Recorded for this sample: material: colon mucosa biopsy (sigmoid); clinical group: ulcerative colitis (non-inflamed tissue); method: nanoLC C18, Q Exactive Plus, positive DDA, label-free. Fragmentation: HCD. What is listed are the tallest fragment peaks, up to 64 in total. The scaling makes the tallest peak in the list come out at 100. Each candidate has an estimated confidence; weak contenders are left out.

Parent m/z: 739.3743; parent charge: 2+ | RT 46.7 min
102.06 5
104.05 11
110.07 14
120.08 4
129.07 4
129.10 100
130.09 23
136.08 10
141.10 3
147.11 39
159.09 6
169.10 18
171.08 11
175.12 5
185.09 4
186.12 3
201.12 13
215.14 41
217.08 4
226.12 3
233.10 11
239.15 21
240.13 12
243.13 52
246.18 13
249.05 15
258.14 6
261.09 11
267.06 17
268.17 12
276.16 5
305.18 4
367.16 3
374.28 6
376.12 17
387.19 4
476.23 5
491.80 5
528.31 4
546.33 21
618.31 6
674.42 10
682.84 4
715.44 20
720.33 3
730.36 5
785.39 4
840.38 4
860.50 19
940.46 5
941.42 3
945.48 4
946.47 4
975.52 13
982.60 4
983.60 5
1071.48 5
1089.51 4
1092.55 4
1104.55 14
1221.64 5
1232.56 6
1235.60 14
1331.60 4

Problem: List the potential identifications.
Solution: {"IEMEDWKGDKVK": 0.99}

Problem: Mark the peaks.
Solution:
129.10	y1-H2O
243.13	b2
215.14	a2
147.11	y1
130.09	y1-NH3
546.33	y5
860.50	y7
376.12	int MED
1235.60	y10
1104.55	y9
975.52	y8
246.18	y2
261.09	int EM
233.10	int EM-CO
104.05	immonium M
674.42	y6
618.31	y10^2
159.09	immonium W
374.28	y3
1232.56	b10
102.06	immonium E
730.36	precursor-H2O^2
682.84	y11^2
528.31	y5-H2O
186.12	int KG

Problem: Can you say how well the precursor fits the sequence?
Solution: The computed m/z is 739.3714; the error is therefore +3.9 ppm.

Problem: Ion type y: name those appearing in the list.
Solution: y1, y2, y3, y5, y6, y7, y8, y9, y10 and y11.